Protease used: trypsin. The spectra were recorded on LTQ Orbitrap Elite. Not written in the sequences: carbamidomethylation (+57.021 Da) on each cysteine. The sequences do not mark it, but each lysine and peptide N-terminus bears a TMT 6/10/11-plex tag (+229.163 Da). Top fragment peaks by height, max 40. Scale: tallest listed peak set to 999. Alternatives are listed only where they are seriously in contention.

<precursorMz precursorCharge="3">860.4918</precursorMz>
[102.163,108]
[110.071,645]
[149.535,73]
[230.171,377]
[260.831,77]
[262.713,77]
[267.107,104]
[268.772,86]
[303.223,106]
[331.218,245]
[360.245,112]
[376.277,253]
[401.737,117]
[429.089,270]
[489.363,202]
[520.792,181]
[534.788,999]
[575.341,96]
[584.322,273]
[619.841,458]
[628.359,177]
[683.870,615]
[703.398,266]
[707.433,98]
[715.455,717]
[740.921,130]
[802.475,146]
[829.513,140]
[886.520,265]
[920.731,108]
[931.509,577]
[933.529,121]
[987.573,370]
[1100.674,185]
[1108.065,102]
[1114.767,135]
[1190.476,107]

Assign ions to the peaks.
y1 +K: 376.277
y2 +L: 489.363
y4 +PE: 715.455
y6 +GN: 886.520
y7 +T: 987.573
b1 +T: 331.218
b3 +PF: 575.341
b4 +Q: 703.398
b6 +VE: 931.509
b7^2+ +H: 534.788
b8^2+ +V: 584.322
b9^2+ +A: 619.841
b10^2+ +Q: 683.870
a1: 303.223
internal EH: 267.107
H immonium: 110.071
cleaved tag: 230.171

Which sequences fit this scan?
TPFQVEHVAQLLTGNPELK
Confidence in the match: 99%

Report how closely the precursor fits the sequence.
The m/z should be 860.4914 in theory, so the error is +0.4 ppm.